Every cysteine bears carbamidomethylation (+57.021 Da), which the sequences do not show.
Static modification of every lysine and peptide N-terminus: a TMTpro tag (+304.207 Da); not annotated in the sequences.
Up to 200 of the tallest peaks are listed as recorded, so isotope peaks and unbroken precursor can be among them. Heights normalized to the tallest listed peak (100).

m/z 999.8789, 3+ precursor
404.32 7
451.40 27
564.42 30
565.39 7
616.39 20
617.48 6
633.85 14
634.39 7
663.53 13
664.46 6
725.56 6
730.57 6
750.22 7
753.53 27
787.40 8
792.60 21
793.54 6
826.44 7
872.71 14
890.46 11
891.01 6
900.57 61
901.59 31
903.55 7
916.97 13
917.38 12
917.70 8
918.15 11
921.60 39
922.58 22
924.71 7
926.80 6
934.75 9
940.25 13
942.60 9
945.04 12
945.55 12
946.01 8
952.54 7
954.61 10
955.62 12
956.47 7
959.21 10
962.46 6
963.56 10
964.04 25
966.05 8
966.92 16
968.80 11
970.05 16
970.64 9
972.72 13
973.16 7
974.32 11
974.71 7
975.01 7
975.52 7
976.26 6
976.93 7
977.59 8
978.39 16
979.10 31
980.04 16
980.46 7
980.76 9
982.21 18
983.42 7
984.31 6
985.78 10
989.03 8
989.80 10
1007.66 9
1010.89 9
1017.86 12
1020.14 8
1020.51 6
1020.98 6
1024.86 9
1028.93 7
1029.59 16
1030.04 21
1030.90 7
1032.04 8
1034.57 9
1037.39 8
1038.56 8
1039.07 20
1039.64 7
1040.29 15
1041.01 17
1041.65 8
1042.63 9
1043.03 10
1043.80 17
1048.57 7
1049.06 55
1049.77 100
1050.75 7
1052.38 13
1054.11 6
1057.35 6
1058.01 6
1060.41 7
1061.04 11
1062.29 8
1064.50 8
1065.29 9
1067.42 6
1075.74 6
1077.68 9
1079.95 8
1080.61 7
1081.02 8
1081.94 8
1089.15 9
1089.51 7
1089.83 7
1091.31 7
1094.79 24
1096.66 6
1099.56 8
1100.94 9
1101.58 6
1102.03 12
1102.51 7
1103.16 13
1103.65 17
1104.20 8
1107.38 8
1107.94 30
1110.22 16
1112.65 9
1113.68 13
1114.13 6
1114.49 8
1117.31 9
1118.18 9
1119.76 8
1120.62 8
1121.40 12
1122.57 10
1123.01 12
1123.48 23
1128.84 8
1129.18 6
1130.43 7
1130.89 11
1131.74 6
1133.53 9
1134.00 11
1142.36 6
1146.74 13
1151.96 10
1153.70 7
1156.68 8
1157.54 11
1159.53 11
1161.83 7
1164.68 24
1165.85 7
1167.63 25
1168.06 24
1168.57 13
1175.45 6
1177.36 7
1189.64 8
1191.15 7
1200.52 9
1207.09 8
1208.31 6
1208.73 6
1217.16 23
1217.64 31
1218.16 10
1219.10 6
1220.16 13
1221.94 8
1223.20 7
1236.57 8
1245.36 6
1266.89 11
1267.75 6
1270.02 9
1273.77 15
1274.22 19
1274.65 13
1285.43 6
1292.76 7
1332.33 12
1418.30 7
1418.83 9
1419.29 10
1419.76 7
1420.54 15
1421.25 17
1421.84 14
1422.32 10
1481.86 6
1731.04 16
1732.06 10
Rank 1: VLVHFPPGDSYGMQGSVEEVLK picked at isotope +1 (90%)
Molecular formula: C124[13C]14H216N28[15N]4O39S | Intensity explained: 27% | From protein: Alpha-mannosidase 2C1 (MAN2C1, I0FGW0) | Protein's organism: Macaca mulatta | Order taken from the database: L2-V3, G8-D9, S10-G12
Matched peaks: 451.40 is y1+; 564.42 is y2+; 663.53 is y3+; 792.60 is y4+; 921.60 is y5+; 1107.94 is y7+; 1164.68 is y8+; 1292.76 is y9+; 1049.06 is y17++; 1191.15 is y19++; 404.32 is b1+; 616.39 is b3+; 753.53 is b4+; 900.57 is b5+; 1094.79 is b7+; 633.85 is b9++; 787.40 is b12++; 916.97 is b14++; 945.55 is b15++; 989.03 is b16++; 1103.16 is b18++; 1167.63 is b19++; 1217.16 is b20++; 1273.77 is b21++; 903.55 is y5-H2O+; 1146.74 is y8-H2O+; 565.39 is y2+ isotope; 617.48 is b3+ isotope; 664.46 is y3+ isotope; 793.54 is y4+ isotope; 901.59 is b5+ isotope; 922.58 is y5+ isotope; 1165.85 is y8+ isotope

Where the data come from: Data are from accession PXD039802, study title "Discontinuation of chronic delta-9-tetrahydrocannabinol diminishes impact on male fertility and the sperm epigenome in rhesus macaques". The material is from Macaca mulatta. Adult male rhesus macaques consumed daily THC edibles with stepwise dose increases, then stopped THC; each animal served as its own control. Seminal fluid was sampled before THC, at moderate and heavy THC doses, and after discontinuation, and compared by TMT quantitative proteomics. The sample: run type: fraction series; material: seminal fluid; mixed conditions: pre-THC, moderate THC, heavy THC and post-discontinuation samples plus pooled reference. The peptides come from proteins digested with trypsin. The peptides were measured on Orbitrap Fusion. MS2 resolution: low (0.5 m/z tolerance).